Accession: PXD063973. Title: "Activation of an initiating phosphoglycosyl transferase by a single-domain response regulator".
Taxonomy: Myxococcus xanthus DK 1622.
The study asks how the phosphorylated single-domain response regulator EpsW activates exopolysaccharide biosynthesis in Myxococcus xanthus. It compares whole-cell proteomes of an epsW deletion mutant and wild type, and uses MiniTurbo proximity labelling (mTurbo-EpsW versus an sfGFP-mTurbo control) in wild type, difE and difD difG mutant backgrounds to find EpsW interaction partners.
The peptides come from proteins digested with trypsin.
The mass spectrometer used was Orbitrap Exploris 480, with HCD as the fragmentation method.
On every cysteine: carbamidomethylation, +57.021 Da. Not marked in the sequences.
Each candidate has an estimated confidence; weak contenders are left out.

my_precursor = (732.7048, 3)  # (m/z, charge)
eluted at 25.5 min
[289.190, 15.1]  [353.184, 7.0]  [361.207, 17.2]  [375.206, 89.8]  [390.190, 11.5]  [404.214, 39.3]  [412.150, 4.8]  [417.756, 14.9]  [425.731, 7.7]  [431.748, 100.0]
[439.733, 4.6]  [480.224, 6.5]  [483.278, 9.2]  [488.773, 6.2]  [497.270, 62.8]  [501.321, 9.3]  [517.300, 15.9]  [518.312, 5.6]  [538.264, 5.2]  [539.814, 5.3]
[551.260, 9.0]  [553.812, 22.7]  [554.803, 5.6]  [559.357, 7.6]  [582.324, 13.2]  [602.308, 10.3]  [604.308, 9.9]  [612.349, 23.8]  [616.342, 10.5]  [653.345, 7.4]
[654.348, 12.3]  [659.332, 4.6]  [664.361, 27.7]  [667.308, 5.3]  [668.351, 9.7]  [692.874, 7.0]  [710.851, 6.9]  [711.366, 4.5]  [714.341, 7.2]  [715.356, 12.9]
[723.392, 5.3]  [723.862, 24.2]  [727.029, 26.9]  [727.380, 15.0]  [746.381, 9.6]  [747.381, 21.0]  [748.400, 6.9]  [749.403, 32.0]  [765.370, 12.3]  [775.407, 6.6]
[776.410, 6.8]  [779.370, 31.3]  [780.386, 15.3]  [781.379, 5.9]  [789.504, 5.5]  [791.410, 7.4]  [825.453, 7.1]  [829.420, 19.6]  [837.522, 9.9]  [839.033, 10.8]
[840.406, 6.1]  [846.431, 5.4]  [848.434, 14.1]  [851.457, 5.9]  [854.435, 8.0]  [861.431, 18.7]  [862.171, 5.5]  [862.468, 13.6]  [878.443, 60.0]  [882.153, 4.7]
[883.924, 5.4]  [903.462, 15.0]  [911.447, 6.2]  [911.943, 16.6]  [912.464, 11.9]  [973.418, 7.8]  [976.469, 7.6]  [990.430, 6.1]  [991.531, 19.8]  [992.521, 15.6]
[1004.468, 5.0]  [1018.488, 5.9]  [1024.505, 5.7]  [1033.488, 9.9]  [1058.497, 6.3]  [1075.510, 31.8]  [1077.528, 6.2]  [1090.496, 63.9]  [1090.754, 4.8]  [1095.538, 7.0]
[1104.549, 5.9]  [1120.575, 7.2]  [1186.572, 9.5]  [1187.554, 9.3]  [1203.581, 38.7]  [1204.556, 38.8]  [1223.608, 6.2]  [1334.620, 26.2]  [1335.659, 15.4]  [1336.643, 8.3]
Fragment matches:
- 431.748: b8^2
- 375.206: b7^2
- 1090.496: y11
- 497.270: b9^2
- 1203.581: y12
- 749.403: b7
- 727.029: prec-17^3
- 1334.620: y13
- 612.349: b6
- 553.812: b10^2
- 747.381: y7
- 861.431: y8
- 582.324: b11^2
- 715.356: y14-18^2
- 616.342: y6
- 1033.488: y10
- 668.351: b13^2
- 1186.572: y12-17
- 501.321: y5
- 976.469: y9
- 480.224: y9-17^2
- 883.924: b17^2
- 659.332: b13-18^2
Likeliest peptide: RLAVGDHLMLGGDNMDAALAR
Certainty: near certain
Not ruled out: none close
Modifications: none; Molecular formula: C91H154N30O29S2; Error: -0.6 ppm; Cleavages seen: 12 of 20; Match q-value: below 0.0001; Species: Myxococcus xanthus; Measured neutral mass: 2195.093 Da; Order not shown by the fragments: R1-D6, A18-R21